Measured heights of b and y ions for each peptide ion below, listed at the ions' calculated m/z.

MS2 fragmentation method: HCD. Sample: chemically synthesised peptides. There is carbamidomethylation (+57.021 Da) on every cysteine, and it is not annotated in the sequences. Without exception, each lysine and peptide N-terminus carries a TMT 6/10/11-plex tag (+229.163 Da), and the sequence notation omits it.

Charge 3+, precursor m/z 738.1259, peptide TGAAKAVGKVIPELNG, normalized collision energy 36
m/z=190.082 | relInt=17 | label=y2
m/z=303.166 | relInt=17 | label=y3
m/z=331.218 | relInt=17 | label=b1
m/z=388.239 | relInt=6 | label=b2
m/z=444.289 | relInt=19 | label=b5²⁺
m/z=459.276 | relInt=11 | label=b3
m/z=479.808 | relInt=31 | label=b6²⁺
m/z=529.262 | relInt=53 | label=y5
m/z=529.342 | relInt=31 | label=b7²⁺
m/z=557.853 | relInt=6 | label=b8²⁺
m/z=642.346 | relInt=11 | label=y6
m/z=736.482 | relInt=64 | label=b9²⁺
m/z=786.016 | relInt=100 | label=b10²⁺
m/z=842.558 | relInt=89 | label=b11²⁺
m/z=877.551 | relInt=22 | label=y13²⁺
m/z=887.571 | relInt=6 | label=b5
m/z=941.580 | relInt=11 | label=y15²⁺
m/z=955.606 | relInt=33 | label=b13²⁺
m/z=958.609 | relInt=8 | label=b6
m/z=1057.677 | relInt=6 | label=b7
m/z=1155.693 | relInt=6 | label=y9
m/z=1254.762 | relInt=6 | label=y10

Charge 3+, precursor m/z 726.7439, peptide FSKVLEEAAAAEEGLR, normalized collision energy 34
m/z=175.119 | relInt=43 | label=y1
m/z=288.203 | relInt=2 | label=y2
m/z=345.224 | relInt=50 | label=y3
m/z=377.239 | relInt=14 | label=b1
m/z=411.268 | relInt=26 | label=b3²⁺
m/z=460.802 | relInt=55 | label=b4²⁺
m/z=464.271 | relInt=3 | label=b2
m/z=474.267 | relInt=44 | label=y4
m/z=517.344 | relInt=65 | label=b5²⁺
m/z=581.865 | relInt=72 | label=b6²⁺
m/z=603.310 | relInt=9 | label=y5
m/z=646.387 | relInt=100 | label=b7²⁺
m/z=674.347 | relInt=26 | label=y6
m/z=681.905 | relInt=87 | label=b8²⁺
m/z=745.384 | relInt=31 | label=y7
m/z=752.942 | relInt=77 | label=b10²⁺
m/z=788.461 | relInt=42 | label=b11²⁺
m/z=816.421 | relInt=30 | label=y8
m/z=852.982 | relInt=43 | label=b12²⁺
m/z=887.458 | relInt=31 | label=y9
m/z=901.497 | relInt=22 | label=y15²⁺
m/z=917.504 | relInt=22 | label=b13²⁺
m/z=946.014 | relInt=18 | label=b14²⁺
m/z=1002.556 | relInt=14 | label=b15²⁺
m/z=1016.501 | relInt=23 | label=y10
m/z=1145.543 | relInt=14 | label=y11
m/z=1258.627 | relInt=10 | label=y12

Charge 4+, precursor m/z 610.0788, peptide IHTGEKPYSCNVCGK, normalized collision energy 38
m/z=240.660 | relInt=5 | label=b2²⁺
m/z=291.184 | relInt=2 | label=b3²⁺
m/z=297.168 | relInt=10 | label=y3²⁺
m/z=343.254 | relInt=14 | label=b1
m/z=375.566 | relInt=16 | label=b6³⁺
m/z=376.276 | relInt=24 | label=y1
m/z=384.216 | relInt=8 | label=b5²⁺
m/z=407.917 | relInt=6 | label=b7³⁺
m/z=433.297 | relInt=72 | label=y2
m/z=462.271 | relInt=9 | label=b8³⁺
m/z=480.313 | relInt=14 | label=b2
m/z=491.282 | relInt=13 | label=b9³⁺
m/z=562.845 | relInt=86 | label=b6²⁺
m/z=582.640 | relInt=14 | label=b11³⁺
m/z=593.328 | relInt=100 | label=y3
m/z=600.644 | relInt=4 | label=y11³⁺
m/z=692.396 | relInt=12 | label=y4
m/z=692.903 | relInt=11 | label=b8²⁺
m/z=736.419 | relInt=10 | label=b9²⁺
m/z=767.425 | relInt=6 | label=b5
m/z=816.434 | relInt=6 | label=b10²⁺
m/z=873.456 | relInt=33 | label=b11²⁺
m/z=922.990 | relInt=3 | label=b12²⁺